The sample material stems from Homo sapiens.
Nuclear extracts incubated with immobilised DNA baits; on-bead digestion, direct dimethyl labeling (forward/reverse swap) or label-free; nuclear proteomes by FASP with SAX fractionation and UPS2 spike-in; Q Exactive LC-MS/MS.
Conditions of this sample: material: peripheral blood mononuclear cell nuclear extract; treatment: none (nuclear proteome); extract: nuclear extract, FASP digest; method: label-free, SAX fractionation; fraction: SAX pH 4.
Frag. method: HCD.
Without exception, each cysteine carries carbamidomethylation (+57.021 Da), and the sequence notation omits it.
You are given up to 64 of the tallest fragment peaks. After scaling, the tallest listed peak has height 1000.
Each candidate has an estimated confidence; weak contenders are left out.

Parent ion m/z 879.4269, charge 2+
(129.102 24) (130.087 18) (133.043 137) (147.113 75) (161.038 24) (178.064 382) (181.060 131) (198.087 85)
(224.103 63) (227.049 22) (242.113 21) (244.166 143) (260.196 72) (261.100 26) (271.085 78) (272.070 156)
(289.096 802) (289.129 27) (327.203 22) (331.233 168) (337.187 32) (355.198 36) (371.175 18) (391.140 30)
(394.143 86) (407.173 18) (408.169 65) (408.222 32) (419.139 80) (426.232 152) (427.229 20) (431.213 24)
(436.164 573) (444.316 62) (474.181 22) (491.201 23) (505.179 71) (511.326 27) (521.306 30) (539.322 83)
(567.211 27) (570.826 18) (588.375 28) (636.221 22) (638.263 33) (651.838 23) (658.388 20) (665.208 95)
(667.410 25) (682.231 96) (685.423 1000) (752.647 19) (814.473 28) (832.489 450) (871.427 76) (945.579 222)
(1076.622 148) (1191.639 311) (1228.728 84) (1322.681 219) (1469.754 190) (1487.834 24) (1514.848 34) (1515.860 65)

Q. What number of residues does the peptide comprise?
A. Residue count: 15.

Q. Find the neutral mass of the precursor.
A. The m/z less the proton mass (1.00728), all multiplied by 2, is 1756.839 Da.

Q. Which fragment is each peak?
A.
  147.11 y1 +K
  260.20 y2 +L
  331.23 y3 +A
  444.32 y4 +I
  588.38 y6 +GS
  685.42 y7 +P
  832.49 y8 +F
  945.58 y9 +L
  1076.62 y10 +M
  1191.64 y11 +D
  1322.68 y12 +M
  1469.75 y13 +F
  289.10 b2 +CQ
  436.16 b3 +F
  567.21 b4 +M
  682.23 b5 +D
  129.10 y1-H2O
  130.09 y1-NH3
  667.41 y7-H2O
  814.47 y8-H2O
  271.09 b2-H2O
  272.07 b2-NH3
  419.14 b3-NH3
  665.21 b5-NH3
  133.04 a1
  261.10 a2
  408.17 a3
  224.10 internal PGS-H2O
  242.11 internal PGS
  355.20 internal PGSI
  394.14 internal FMD
  407.17 internal QFM
  426.23 internal PGSIA
  491.20 internal MDML
  539.32 internal PGSIAL

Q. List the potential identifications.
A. CQFMDMLFPGSIALK
Confidence: confident, 99%

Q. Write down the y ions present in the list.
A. y1, y2, y3, y4, y6, y7, y8, y9, y10, y11, y12 and y13.